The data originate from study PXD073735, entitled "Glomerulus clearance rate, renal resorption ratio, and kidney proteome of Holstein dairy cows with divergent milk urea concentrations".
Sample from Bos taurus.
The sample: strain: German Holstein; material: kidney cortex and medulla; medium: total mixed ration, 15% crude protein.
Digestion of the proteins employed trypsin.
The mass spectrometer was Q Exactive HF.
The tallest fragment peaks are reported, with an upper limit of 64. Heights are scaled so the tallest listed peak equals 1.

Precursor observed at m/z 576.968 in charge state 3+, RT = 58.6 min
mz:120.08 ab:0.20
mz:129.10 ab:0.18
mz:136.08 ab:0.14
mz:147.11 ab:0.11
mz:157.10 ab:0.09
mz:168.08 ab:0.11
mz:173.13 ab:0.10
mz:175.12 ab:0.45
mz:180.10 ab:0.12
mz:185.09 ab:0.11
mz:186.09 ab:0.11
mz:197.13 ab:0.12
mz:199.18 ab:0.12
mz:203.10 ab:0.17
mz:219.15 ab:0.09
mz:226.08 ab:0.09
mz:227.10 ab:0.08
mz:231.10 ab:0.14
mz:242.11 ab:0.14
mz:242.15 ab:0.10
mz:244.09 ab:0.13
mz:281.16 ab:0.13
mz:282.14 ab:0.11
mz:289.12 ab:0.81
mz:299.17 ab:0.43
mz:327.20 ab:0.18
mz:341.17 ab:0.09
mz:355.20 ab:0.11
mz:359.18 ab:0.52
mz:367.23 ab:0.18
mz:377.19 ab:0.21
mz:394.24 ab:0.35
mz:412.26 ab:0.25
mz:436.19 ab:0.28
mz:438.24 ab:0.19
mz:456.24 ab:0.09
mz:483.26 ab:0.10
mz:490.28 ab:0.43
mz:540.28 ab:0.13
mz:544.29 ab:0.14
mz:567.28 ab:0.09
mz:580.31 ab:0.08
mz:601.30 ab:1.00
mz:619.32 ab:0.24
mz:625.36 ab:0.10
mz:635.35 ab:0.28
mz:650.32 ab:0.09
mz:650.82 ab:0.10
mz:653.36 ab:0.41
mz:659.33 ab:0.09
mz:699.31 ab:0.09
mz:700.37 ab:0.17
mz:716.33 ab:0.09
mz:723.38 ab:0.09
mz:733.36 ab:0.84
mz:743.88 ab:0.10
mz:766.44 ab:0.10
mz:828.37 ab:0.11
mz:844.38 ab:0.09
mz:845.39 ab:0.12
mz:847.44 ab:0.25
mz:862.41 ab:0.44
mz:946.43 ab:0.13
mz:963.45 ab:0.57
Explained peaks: 175.12 = y_1 +R, 377.19 = y_2 +W[Oxidation], 490.28 = y_3 +L, 619.32 = y_4 +E, 733.36 = y_5 +N, 862.41 = y_6 +E, 963.45 = y_7 +T, 567.28 = y_9^2 +GL, 659.33 = y_11^2 +PS, 186.09 = b_2 +QG, 299.17 = b_3 +I, 412.26 = b_4 +I, 653.36 = b_7 +PSG, 766.44 = b_8 +L, 359.18 = y_2-H2O, 601.30 = y_4-H2O, 716.33 = y_5-NH3, 845.39 = y_6-NH3, 946.43 = y_7-NH3, 650.32 = y_11-H2O^2, 168.08 = b_2-H2O, 281.16 = b_3-H2O, 282.14 = b_3-NH3, 394.24 = b_4-H2O, 635.35 = b_7-H2O, 157.10 = internal PS-CO, 185.09 = internal PS, 203.10 = internal TE-CO, 226.08 = internal EN-H2O, 231.10 = internal TE, 242.11 = internal PSG, 244.09 = internal EN, 355.20 = internal IPSG, 456.24 = internal PSGLT, 650.82 = y_11-H2O^2 iso1
Putative peptide: QGIIPSGLTENELW[Oxidation]R
Conf.: 0.90
Formula: C76H121N21O25
Monoisotopic mass: 1727.8842 Da
Matched intensity: 66%
Protein: Sideroflexin-1 (SFXN1, Q5E9M8)
Species: Bos taurus
Precursor neutral mass: 1727.882 Da